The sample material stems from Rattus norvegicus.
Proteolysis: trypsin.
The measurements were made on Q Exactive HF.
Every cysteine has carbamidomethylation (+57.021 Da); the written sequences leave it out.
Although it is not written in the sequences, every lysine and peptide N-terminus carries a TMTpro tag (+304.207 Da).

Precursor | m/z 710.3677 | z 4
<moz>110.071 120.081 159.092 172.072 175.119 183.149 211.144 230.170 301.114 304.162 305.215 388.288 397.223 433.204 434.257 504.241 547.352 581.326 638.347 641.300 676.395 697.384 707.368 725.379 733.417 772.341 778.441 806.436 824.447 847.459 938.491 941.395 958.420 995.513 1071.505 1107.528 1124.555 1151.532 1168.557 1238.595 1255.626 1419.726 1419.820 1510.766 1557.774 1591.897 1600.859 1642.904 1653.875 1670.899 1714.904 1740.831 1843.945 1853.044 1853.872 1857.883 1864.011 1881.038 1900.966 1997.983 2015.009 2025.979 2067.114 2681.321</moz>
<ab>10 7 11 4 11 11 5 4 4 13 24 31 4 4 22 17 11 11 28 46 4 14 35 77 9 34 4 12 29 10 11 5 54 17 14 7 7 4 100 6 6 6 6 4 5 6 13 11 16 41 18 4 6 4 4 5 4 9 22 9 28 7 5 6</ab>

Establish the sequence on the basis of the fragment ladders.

Neutral mass 2837.442 Da (precursor m/z 710.3677, 4+).

y series, reading in from the C-terminus, initial value water plus a proton (19.018):
y1 175.119: +156.101 = R
y2 304.162: +129.043 = E
y3 433.204: +129.042 = E
y4 504.241: +71.037 = A
y5 641.300: +137.059 = H
y6 772.341: +131.041 = M
y7 958.420: +186.079 = W
y8 1071.505: +113.085 = L/I
y9 1168.557: +97.052 = P
y10 1600.859: +432.302 = K(+304.21)
y11 1714.904: +114.045 = N
y12 1843.945: +129.041 = E
y13 1900.966: +57.021 = G
y14 2015.009: +114.043 = N
How far from the last y ion to MH+? 823.44 = unidentified residues

The b series goes from the N-terminus, and its starting value is a proton (1.007):
b1 434.257: +433.250 = E with the terminal +304.21
b2 581.326: +147.069 = F
b3 638.347: +57.021 = G
b4 725.379: +87.032 = S
b5 824.447: +99.068 = V
b6 938.491: +114.044 = N
b7 995.513: +57.022 = G
b8 1124.555: +129.042 = E
b9 1238.595: +114.040 = N
b10 1670.899: +432.304 = K(+304.21)
b12 1881.038: +210.139 = possibly L/I + P (order not shown)
b13 2067.114: +186.076 = W

The matching peptide is EFGSVNGENKPIWMHAEER; 2837.442 Da is its calculated mass. The steps do not tell L from I, so the letters chosen there are not shown by the ladders.

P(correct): 99%
Peak annotations:
imm(H) 110.07
imm(F) 120.08
imm(W) 159.09
internal NG 172.07
y(1) 175.12
internal PI-CO 183.15
internal PI 211.14
internal NGE 301.11
y(2) 304.16
intact tag 305.22
internal PIW 397.22
y(3) 433.20
b(1) 434.26
y(4) 504.24
internal NK 547.35
b(2) 581.33
b(3) 638.35
y(5) 641.30
internal ENK 676.40
a(4) 697.38
b(4)-H2O 707.37
b(4) 725.38
internal GENK 733.42
y(6) 772.34
b(5)-H2O 806.44
b(5) 824.45
b(6) 938.49
y(7)-NH3 941.40
y(7) 958.42
b(7) 995.51
y(8) 1071.51
b(8)-NH3 1107.53
b(8) 1124.56
y(9)-NH3 1151.53
y(9) 1168.56
b(9) 1238.60
precursor^2 1419.73
y(10) 1600.86
a(10) 1642.90
b(10)-NH3 1653.88
b(10) 1670.90
y(11) 1714.90
y(12) 1843.95
a(12) 1853.04
b(12)-NH3 1864.01
b(12) 1881.04
y(13) 1900.97
y(14)-NH3 1997.98
y(14) 2015.01
b(13) 2067.11